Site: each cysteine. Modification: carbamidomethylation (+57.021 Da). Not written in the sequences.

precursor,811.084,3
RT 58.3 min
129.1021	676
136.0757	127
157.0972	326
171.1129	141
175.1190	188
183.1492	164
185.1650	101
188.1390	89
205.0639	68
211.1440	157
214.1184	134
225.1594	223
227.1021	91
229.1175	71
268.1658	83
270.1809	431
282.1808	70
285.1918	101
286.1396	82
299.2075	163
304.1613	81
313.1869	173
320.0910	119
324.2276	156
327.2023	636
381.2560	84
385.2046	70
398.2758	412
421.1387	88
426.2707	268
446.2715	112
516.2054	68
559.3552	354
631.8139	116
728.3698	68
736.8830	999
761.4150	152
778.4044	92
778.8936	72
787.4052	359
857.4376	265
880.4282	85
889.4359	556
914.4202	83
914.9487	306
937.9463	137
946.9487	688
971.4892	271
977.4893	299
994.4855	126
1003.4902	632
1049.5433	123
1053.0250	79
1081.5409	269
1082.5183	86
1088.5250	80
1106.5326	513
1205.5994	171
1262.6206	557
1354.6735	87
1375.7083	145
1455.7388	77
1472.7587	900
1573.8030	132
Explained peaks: y1 = 175.1190 | y2 = 304.1613 | y3 = 446.2715 | y4 = 559.3552 | y6 = 761.4150 | y8 = 977.4893 | y9 = 1106.5326 | y10 = 1205.5994 | y11 = 1262.6206 | y11++ = 631.8139 | y12 = 1375.7083 | y13 = 1472.7587 | y13++ = 736.8830 | y14 = 1573.8030 | y14++ = 787.4052 | y16++ = 889.4359 | y17++ = 946.9487 | y18++ = 1003.4902 | y19++ = 1053.0250 | y20++ = 1081.5409 | b2 = 157.0972 | b3 = 270.1809 | b4 = 327.2023 | b5 = 426.2707 | y9-H2O = 1088.5250 | y13-NH3 = 1455.7388 | y13-NH3++ = 728.3698 | y14-H2O++ = 778.4044 | y14-NH3++ = 778.8936 | y16-CH4SO++ = 857.4376 | y16-H2O++ = 880.4282 | y17-CH4SO++ = 914.9487 | y17-H2O++ = 937.9463 | y18-CH4SO++ = 971.4892 | y18-H2O++ = 994.4855 | y20-CH4SO++ = 1049.5433 | a2 = 129.1021 | a4 = 299.2075 | a5 = 398.2758 | int(LG) = 171.1129 | int(PL-CO) = 183.1492 | int(GM(+15.99)) = 205.0639 | int(PL) = 211.1440 | int(ID) = 229.1175 | int(PLG) = 268.1658 | int(IDG) = 286.1396 | int(DGM(+15.99)) = 320.0910 | int(DGM(+15.99)T) = 421.1387
Candidate sequences:
  GVLGVIDGM(+15.99)TPLGVESESDIK(+14.02)ER (confidence 0.85)
  none of these (confidence 0.15)
Monoisotopic mass: 2430.2312 Da | Intensity explained: 88% | Cleavages seen: 18 of 22

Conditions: Sample conditions: organism: Metallosphaera javensis; material: whole cells; treatment: none (host monoculture). Digestion of the proteins employed trypsin. Peptides were fragmented with HCD and the spectra were recorded on Orbitrap Exploris 480.